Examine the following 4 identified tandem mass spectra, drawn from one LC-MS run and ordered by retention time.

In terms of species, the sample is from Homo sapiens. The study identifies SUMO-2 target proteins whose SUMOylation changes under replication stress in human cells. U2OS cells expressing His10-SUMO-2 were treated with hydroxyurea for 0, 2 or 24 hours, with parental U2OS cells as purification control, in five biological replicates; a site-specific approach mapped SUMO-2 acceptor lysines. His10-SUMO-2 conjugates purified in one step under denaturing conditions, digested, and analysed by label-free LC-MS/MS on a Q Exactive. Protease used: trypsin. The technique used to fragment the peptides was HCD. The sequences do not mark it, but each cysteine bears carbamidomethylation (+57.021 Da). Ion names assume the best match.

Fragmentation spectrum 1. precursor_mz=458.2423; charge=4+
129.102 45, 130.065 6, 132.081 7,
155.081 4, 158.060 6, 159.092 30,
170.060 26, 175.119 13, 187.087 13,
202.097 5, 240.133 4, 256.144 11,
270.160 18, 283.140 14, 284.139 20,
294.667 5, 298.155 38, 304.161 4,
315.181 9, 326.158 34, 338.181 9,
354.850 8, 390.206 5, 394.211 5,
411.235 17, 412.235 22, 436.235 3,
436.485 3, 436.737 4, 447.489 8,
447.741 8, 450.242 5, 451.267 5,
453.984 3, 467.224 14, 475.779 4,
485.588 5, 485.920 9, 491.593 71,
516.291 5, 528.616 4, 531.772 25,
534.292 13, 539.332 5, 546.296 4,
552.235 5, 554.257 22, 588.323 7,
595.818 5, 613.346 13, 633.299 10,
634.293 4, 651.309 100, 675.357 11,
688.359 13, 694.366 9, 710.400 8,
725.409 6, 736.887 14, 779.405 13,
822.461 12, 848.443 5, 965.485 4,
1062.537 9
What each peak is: 155.081: internal-PG, 159.092: immonium W, 175.119: y1, 202.097: a1, 256.144: internal-PW-CO, 283.140: internal-PGQ, 284.139: internal-PW, 304.161: y2, 315.181: internal-WK, 326.158: y5++, 354.850: y8+++, 390.206: y6++, 411.235: internal-KPGQ, 412.235: internal-KPW, 453.984: prec-NH3++++, 467.224: y3, 491.593: y12+++, 531.772: y8++, 534.292: y13+++, 554.257: y4, 595.818: y9++, 633.299: y5-H2O, 651.309: y5, 688.359: y11++, 694.366: internal-PGQKPW, 736.887: y12++, 779.405: y6, 848.443: b7-NH3, 965.485: y7, 1062.537: y8
Rank 1: [+43.0058]-WKPGQKPWKPSYER
Assignment confidence: 0.99
Protein's organism: Homo sapiens | Observed mass: 1828.940 Da

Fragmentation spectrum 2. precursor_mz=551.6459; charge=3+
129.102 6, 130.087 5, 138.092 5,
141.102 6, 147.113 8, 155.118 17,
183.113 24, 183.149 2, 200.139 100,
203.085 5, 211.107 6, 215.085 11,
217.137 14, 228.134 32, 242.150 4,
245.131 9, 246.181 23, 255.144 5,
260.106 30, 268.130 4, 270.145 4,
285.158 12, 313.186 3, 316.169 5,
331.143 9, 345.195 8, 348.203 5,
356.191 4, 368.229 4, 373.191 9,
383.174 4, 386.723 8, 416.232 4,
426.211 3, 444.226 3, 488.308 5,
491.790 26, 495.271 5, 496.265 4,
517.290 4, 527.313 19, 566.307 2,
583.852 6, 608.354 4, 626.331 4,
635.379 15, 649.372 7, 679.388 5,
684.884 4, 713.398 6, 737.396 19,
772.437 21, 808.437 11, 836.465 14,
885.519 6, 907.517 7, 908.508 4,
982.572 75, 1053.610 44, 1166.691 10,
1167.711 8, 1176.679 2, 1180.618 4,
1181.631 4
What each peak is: 129.102: y1-H2O, 130.087: y1-NH3, 147.113: y1, 200.139: a2, 203.085: internal-AM, 211.107: b2-NH3, 217.137: internal-MI-CO, 228.134: b2, 242.150: internal-LGA, 245.131: internal-MI, 246.181: y2, 260.106: internal-GAM, 268.130: b3-NH3, 285.158: b3, 316.169: internal-AMI, 348.203: internal-PLH, 356.191: b4, 373.191: internal-LGAM, 386.723: y6++, 488.308: y4, 491.790: y8++, 495.271: internal-PLHF, 527.313: y9++, 583.852: y10++, 608.354: internal-PLHFL, 635.379: y5, 649.372: y11++, 684.884: y12++, 713.398: y13++, 737.396: internal-PLHFLE, 772.437: y6, 885.519: y7, 982.572: y8, 1053.610: y9, 1166.691: y10
Rank 1: NLGAMIAPLHFLEVK
Assignment confidence: 0.99
Protein's organism: Homo sapiens | Observed mass: 1651.916 Da

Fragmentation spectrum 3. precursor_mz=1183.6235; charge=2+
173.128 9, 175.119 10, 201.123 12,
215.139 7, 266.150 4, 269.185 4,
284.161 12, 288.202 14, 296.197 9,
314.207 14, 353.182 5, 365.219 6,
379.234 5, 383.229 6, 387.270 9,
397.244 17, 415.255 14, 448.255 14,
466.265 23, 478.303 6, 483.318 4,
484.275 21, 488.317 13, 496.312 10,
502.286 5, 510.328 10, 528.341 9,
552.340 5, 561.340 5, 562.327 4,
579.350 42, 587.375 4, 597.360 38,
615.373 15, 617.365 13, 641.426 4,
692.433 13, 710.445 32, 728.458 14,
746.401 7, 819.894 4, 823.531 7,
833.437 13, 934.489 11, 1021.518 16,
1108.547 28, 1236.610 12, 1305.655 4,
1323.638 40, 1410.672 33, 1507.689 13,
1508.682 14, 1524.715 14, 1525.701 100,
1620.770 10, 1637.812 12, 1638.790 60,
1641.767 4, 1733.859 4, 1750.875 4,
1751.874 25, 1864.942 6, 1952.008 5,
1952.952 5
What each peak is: 173.128: a2, 175.119: y1, 201.123: b2, 215.139: internal-LT, 288.202: y2, 296.197: b3-H2O, 314.207: b3, 387.270: y3, 397.244: b4-H2O, 415.255: b4, 484.275: b5-H2O, 488.317: y4, 502.286: b5, 587.375: a6, 597.360: b6-H2O, 615.373: b6, 617.365: y5, 710.445: b7-H2O, 728.458: b7, 746.401: y6, 819.894: y15++, 823.531: b8-H2O, 833.437: y7, 934.489: y8, 1021.518: y9, 1108.547: y10, 1236.610: y11, 1323.638: y12, 1410.672: y13, 1507.689: y14-H2O, 1508.682: y14-NH3, 1525.701: y14, 1620.770: y15-H2O, 1638.790: y15, 1733.859: y16-H2O, 1751.874: y16, 1864.942: y17, 1952.008: y18
Rank 1: SILTSLLLN[+0.9840]SSQSSTSEETVLR
Assignment confidence: 0.99
Protein's organism: Homo sapiens | Observed mass: 2365.232 Da

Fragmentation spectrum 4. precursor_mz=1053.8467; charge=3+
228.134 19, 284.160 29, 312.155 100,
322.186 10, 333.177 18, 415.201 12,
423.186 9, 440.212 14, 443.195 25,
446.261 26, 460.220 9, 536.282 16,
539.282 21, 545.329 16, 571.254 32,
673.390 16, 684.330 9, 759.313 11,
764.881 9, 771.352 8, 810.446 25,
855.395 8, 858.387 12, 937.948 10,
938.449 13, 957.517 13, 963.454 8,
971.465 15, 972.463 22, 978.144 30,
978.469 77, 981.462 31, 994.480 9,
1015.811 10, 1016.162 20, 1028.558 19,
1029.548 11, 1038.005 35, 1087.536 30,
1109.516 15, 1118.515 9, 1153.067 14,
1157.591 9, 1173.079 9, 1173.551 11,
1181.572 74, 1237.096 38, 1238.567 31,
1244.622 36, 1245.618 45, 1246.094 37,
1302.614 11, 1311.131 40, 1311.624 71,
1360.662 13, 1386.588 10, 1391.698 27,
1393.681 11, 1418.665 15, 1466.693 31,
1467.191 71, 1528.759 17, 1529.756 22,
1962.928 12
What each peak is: 228.134: b2, 312.155: internal-PDV, 333.177: y3, 440.212: b4, 443.195: internal-PDVM, 446.261: y4, 539.282: b5, 545.329: y5, 571.254: internal-PDVMQ, 673.390: y6, 764.881: y13++, 810.446: y7, 855.395: b8, 937.948: y16++, 938.449: y16++ iso1, 957.517: y8, 972.463: y17-H2O++, 981.462: y17++, 1028.558: y9, 1038.005: y18++, 1087.536: y19++, 1153.067: y20++, 1157.591: y10, 1181.572: y21++, 1237.096: y22-NH3++, 1244.622: y11, 1245.618: y11 iso1, 1302.614: y23-NH3++, 1311.131: y23++, 1311.624: y23++ iso1, 1360.662: y24++, 1391.698: y12, 1466.693: y26++, 1467.191: y26++ iso1, 1528.759: y13, 1529.756: y13 iso1
Rank 1: [+43.0058]-ALPDVMQGMVLSSMQHFSEAFHQVLGEK
Assignment confidence: 0.99
Protein's organism: Homo sapiens | Observed mass: 3158.518 Da